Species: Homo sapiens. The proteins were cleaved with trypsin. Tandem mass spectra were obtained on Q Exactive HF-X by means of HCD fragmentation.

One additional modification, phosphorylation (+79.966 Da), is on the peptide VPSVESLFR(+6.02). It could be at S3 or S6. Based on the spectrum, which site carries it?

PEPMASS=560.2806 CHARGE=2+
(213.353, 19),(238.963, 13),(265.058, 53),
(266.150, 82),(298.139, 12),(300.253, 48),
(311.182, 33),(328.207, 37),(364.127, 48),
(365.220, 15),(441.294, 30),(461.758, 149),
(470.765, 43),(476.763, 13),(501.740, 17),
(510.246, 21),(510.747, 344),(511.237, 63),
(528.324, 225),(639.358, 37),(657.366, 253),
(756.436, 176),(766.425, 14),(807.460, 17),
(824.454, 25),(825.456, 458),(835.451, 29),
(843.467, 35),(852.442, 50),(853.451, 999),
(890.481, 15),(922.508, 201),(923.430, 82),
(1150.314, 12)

The peptide is VPS(+79.97)VESLFR(+6.02), with the modification on S3. The modification must be on S3, not on S6, to fit y4+ at 528.324, y5+ at 657.366 and y6+ at 756.436.

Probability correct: 0.99
Assigned peaks:
- 265.058: int(PS(+79.97))
- 266.150: b3-H3PO4+
- 311.182: y2-NH3+
- 328.207: y2+
- 364.127: b3+
- 365.220: b4-H3PO4+
- 441.294: y3+
- 461.758: y8-H3PO4++
- 501.740: y8-H2O++
- 510.747: y8++
- 528.324: y4+
- 639.358: y5-H2O+
- 657.366: y5+
- 756.436: y6+
- 825.456: y7-H3PO4+
- 922.508: y8-H3PO4+
- 923.430: y7+